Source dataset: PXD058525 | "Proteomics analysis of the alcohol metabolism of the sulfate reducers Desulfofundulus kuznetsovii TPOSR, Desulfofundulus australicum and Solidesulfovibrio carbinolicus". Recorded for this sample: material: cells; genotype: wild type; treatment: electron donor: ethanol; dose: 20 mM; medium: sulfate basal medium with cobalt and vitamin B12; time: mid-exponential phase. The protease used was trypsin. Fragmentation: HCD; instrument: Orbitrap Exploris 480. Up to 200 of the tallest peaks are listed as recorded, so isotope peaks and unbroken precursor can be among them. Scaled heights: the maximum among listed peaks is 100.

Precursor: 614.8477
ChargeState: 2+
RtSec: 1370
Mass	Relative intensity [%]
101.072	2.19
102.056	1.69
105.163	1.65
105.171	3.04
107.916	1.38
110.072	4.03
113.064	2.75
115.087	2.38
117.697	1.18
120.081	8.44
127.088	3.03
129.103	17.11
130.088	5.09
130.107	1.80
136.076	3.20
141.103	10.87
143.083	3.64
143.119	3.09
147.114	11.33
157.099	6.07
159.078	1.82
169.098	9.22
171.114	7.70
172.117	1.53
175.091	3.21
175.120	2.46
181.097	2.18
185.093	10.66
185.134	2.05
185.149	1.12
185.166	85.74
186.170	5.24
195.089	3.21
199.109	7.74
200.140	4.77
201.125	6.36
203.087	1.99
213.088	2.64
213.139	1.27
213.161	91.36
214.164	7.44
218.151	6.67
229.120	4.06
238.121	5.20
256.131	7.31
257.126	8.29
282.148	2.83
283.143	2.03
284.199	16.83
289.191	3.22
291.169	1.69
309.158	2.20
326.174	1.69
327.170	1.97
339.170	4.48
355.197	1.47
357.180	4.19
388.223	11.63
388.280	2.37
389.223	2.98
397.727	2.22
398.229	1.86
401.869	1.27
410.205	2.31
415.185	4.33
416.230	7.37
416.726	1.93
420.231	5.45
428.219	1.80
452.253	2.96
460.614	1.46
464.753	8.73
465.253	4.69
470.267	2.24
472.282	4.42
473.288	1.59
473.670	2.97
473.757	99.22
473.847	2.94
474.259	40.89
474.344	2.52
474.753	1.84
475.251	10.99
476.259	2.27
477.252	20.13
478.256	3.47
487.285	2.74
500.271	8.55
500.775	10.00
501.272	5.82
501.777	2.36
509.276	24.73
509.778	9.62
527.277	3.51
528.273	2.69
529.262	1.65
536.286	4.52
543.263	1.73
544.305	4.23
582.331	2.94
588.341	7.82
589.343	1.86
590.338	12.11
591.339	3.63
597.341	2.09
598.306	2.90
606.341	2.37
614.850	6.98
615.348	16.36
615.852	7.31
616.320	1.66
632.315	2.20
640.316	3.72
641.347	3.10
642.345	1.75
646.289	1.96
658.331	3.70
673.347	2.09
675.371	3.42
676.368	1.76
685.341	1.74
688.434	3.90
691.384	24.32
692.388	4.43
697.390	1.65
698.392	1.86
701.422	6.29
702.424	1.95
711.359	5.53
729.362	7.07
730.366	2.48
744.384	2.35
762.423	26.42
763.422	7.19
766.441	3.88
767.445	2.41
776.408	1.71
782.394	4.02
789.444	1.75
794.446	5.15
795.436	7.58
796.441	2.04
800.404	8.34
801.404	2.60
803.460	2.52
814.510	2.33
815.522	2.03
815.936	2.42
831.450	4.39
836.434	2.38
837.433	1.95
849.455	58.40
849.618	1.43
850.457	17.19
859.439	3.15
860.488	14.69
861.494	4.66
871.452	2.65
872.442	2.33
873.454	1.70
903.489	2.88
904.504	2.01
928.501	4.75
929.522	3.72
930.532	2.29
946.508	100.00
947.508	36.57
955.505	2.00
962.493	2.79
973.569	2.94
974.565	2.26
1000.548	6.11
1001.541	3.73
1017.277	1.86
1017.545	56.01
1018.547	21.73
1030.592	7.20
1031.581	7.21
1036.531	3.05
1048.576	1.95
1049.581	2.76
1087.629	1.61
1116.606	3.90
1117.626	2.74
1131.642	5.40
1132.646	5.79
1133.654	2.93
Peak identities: y1-H2O (129.10), y4 (388.22), y1 (147.11), y5 (475.25), a5 (500.27), y6 (588.34), b2 (199.11), a2 (171.11), y10 (1030.59), precursor 2+ (614.85), y7 (701.42), a5 iso1 (501.27), y11 iso1 (1132.65), y11 (1131.64), y1-NH3 (130.09), b4 (415.19), y9 (929.52), b6 (641.35), y4 iso1 (389.22), y11 iso2 (1133.65), b3-H2O (282.15), b5 (528.27), precursor-NH3 2+ (606.34), y8 (814.51), y9 iso1 (930.53), y5 iso1 (476.26), b2-H2O (181.10), y7 iso1 (702.42), y6 iso1 (589.34), y1-H2O iso1 (130.11), b6 iso1 (642.35), y3 (291.17), a2 iso1 (172.12)
Candidates, best first:
- PTTDLLISPGSK (prob. 90%)
Modifications: none | Elemental formula: C54H93N13O19 | Mass error: +8.0 ppm | Backbone bonds with an ion: 10 of 11 | Precursor neutral mass: 1227.681 Da | Specificity: one end was not made by the enzyme | Residues whose order the peaks leave open: G10-S11